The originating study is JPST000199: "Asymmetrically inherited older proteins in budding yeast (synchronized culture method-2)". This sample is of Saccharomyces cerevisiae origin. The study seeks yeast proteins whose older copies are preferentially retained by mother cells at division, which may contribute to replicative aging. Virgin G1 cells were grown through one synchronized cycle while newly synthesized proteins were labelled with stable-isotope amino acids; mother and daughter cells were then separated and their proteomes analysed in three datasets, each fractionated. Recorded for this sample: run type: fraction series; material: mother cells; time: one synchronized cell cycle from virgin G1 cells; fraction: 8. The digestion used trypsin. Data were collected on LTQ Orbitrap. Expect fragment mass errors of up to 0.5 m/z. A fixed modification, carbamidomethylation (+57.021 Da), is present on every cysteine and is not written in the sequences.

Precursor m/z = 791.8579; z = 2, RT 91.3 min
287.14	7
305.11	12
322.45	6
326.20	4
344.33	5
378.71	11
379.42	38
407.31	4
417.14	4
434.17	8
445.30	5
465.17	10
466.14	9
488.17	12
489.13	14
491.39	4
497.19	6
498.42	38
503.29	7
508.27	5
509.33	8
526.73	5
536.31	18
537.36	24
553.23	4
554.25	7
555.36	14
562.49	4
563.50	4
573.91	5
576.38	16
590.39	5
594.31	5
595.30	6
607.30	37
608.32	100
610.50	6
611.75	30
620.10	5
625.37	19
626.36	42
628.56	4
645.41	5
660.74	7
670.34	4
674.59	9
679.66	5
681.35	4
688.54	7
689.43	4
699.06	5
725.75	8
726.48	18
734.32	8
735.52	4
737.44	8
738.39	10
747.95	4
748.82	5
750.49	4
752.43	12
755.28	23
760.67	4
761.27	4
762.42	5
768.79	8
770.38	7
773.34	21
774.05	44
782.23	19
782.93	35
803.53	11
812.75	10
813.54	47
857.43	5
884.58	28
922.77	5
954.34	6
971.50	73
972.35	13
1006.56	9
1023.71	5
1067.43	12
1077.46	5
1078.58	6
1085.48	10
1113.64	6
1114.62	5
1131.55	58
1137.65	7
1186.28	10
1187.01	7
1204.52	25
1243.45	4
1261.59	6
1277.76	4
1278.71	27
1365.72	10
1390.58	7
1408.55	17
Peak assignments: 498.42 y4 | 726.48 y6 | 813.54 y7 | 407.31 y7^2+ | 884.58 y8 | 971.50 y9 | 1131.55 y10 | 1278.71 y11 | 1365.72 y12 | 305.11 b3 | 770.38 b7 | 857.43 b8 | 1085.48 b10 | 1113.64 y10-H2O | 1261.59 y11-NH3 | 674.59 y12-H2O^2+ | 287.14 b3-H2O | 434.17 b4-H2O | 594.31 b5-H2O | 681.35 b6-H2O | 954.34 b9-H2O | 1067.43 b10-H2O | 782.93 parent-H2O^2+
Sequence: CGSFCSASDILGFR(+6.02)
Estimated confidence: very strong
Lower-ranked matches: -
Modifications: a heavy SILAC label on R14 | Calculated mass: 1581.7011 Da | Precursor mass error: +0.1 ppm | Matched intensity: 33% | Backbone bonds with an ion: 8 of 13 | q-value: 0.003 | Protein match: Nucleoporin NUP170 (NUP170, P38181) | Neutral mass: 1581.701 Da | Order taken from the database: C1-G2, D9-I10, L11-R14